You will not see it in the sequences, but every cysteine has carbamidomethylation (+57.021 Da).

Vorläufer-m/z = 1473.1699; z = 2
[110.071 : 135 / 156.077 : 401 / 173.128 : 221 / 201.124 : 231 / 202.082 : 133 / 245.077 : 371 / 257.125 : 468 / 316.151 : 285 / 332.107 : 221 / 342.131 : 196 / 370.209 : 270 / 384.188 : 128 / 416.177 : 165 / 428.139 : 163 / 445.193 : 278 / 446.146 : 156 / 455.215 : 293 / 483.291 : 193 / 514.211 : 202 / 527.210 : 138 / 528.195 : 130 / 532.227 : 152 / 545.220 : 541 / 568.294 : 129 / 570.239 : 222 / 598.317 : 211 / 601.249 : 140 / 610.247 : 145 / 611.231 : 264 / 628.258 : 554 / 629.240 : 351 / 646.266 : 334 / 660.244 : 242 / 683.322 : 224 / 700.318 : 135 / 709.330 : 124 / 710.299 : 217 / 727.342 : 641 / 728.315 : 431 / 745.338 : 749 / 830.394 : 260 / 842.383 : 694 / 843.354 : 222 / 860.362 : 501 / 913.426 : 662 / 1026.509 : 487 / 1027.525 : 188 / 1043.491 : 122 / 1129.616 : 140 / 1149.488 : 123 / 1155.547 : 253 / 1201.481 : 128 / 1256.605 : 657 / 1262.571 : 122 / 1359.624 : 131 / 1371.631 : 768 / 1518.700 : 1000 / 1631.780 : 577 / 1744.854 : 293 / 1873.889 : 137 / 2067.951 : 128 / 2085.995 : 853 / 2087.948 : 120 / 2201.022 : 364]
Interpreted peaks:
156.077 → y1 +H
257.125 → y2 +T
370.209 → y3 +L
483.291 → y4 +L
598.317 → y5 +D
842.383 → y7 +DE
913.426 → y8 +A
1026.509 → y9 +L
1155.547 → y10 +E
1256.605 → y11 +T
1371.631 → y12 +D
1518.700 → y13 +F
1631.780 → y14 +L
1744.854 → y15 +L
1873.889 → y16 +E
2085.995 → y18 +PD
1043.491 → y18++
2201.022 → y19 +D
201.124 → b2 +TV
316.151 → b3 +D
445.193 → b4 +E
532.227 → b5 +S
646.266 → b6 +N
745.338 → b7 +V
860.362 → b8 +D
1201.481 → b11 +PDE
2067.951 → y18-H2O
514.211 → b5-H2O
628.258 → b6-H2O
629.240 → b6-NH3
728.315 → b7-NH3
173.128 → a2
202.082 → int. SN
245.077 → int. DE
332.107 → int. DES
342.131 → int. PDE
416.177 → int. SNVD
455.215 → int. PDEL
568.294 → int. PDELL
110.071 → H immonium
Rank 1: TVDESNVDPDELLFDTELADEDLLTH
ID confidence: 99%
Not ruled out: none found
Modifications: none
Elemental formula: C126H193N29O52
Error: -3.3 ppm
Bonds covered: 22 of 25
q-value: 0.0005
From protein: Zuotin (ZUO1, P32527)
Neutral mass: 2944.325 Da

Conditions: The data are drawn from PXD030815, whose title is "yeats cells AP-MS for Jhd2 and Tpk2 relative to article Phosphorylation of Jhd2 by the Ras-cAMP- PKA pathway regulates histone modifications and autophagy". The sample was sourced from Saccharomyces cerevisiae. Yeast grown in YPD to OD600 1.0; bead-beater lysis; anti-FLAG or IgG bead pull-down of tagged bait; on-bead reduction, alkylation, trypsin digestion; C18 desalting; nanoLC (PepMap C18, 70 min gradient) on Q Exactive HF, DDA; Proteome Discoverer search with phosphosites. Recorded for this sample: material: affinity-purified protein complexes from cell lysate; medium: YPD rich medium; time: grown to OD600 1.0; extract: anti-FLAG or IgG bead affinity purification, on-bead trypsin digest. Digestion was done with trypsin. MS2 spectra: HCD, acquired on Q Exactive HF.